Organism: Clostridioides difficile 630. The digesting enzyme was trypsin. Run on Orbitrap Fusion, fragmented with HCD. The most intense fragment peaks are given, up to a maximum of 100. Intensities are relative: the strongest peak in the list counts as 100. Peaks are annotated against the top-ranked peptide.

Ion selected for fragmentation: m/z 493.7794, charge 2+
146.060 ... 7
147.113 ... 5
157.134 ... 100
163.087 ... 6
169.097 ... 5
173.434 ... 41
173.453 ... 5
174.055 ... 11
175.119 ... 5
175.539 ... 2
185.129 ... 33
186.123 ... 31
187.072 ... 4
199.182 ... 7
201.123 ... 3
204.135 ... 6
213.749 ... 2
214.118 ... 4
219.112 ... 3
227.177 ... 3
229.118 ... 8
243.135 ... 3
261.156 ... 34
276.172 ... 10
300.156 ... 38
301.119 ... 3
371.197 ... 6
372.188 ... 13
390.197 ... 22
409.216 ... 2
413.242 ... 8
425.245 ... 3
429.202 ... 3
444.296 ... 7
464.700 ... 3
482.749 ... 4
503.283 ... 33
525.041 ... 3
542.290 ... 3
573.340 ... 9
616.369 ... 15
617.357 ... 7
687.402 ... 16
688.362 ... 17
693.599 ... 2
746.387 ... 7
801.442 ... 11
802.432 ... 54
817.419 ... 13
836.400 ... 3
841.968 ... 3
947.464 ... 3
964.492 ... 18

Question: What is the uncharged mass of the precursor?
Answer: It comes to 985.544 Da, via (m/z − 1.00728) × 2.

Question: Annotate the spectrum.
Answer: y1 147.113, a2 157.134, b2 185.129, y2-H2O 186.123, int. DA 187.072, int. IL-CO 199.182, int. LD-CO 201.123, y2 204.135, int. IL 227.177, int. LD 229.118, y5-H2O++ 243.135, y3 261.156, b3 300.156, b4 371.197, y4-H2O 372.188, y4 390.197, int. LDAI 413.242, y5 503.283, y6 616.369, y7 687.402, y8 802.432

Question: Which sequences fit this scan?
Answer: ALDAILEGGK [99%]

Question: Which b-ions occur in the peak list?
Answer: b2, b3 and b4.

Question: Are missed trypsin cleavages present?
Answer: No, none.